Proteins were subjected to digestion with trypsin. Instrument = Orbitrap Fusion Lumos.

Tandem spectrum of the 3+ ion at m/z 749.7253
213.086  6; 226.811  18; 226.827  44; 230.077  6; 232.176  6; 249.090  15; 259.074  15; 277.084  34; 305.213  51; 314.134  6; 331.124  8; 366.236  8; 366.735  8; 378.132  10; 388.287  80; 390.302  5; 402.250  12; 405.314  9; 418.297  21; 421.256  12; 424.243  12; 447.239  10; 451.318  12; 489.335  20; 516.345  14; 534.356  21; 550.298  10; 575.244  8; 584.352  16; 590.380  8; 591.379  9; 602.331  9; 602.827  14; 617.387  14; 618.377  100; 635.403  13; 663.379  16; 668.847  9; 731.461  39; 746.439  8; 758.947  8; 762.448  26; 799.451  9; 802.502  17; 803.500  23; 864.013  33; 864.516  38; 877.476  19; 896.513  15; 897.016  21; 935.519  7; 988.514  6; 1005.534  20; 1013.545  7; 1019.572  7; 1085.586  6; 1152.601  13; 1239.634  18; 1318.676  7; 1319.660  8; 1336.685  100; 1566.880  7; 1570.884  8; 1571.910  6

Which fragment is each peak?
213.09	b2-CH4SO+
249.09	a2+
259.07	b2-H2O+
277.08	b2+
305.21	intact tag
314.13	b3-CH4SO+
378.13	b3+
421.26	y3+
447.24	b5-H2O++
550.30	y4+
575.24	int(PSFQD)
635.40	int(TTK(tmtpro))
663.38	y5+
668.85	y11++
762.45	y6+
877.48	y7+
935.52	y13++
988.51	y8-NH3+
1005.53	y8+
1152.60	y9+
1239.63	y10+
1318.68	y11-H2O+
1319.66	y11-NH3+
1336.69	y11+

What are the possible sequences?
M(ox)ETTK(tmtpro)PSFQDVLEFVR
Assignment confidence: 99%

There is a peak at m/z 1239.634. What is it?
The ion y10+ gives the peak at m/z 1239.634; it corresponds to the last 10 residues (SFQDVLEFVR), charge 1+.

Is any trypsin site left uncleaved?
There are none.